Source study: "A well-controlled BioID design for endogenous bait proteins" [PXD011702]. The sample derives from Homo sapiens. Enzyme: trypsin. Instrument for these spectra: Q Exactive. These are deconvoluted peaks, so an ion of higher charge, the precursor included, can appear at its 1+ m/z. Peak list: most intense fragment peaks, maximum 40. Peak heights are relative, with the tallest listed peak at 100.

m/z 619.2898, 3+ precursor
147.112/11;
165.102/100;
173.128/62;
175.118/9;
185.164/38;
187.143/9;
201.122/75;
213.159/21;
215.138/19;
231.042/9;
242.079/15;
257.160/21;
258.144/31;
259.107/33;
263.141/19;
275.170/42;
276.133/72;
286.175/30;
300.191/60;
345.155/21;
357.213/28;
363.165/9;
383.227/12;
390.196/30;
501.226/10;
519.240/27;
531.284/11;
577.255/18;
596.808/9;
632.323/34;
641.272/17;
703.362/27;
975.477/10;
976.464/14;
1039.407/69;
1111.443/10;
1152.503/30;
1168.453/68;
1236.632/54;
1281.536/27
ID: FQSIVIGC[Glutathione]ALEDQK
ID confidence: 0.90
Modified residues: glutathionylation on C8; Theoretical neutral mass: 1854.8492 Da; Explained intensity: 45%; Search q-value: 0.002; Protein's organism: Homo sapiens
Assignments: 147.11 [y1]; 257.16 [y2-H2O]; 258.14 [y2-NH3]; 259.11 [b2-NH3]; 275.17 [y2]; 276.13 [b2]; 300.19 [SIV internal]; 345.16 [b3-H2O]; 363.17 [b3]; 390.20 [y3]; 501.23 [y4-H2O]; 519.24 [y4]; 632.32 [y5]; 641.27 [y9^2]; 703.36 [y6]; 1111.44 [y7]; 1168.45 [y8]; 1281.54 [y9]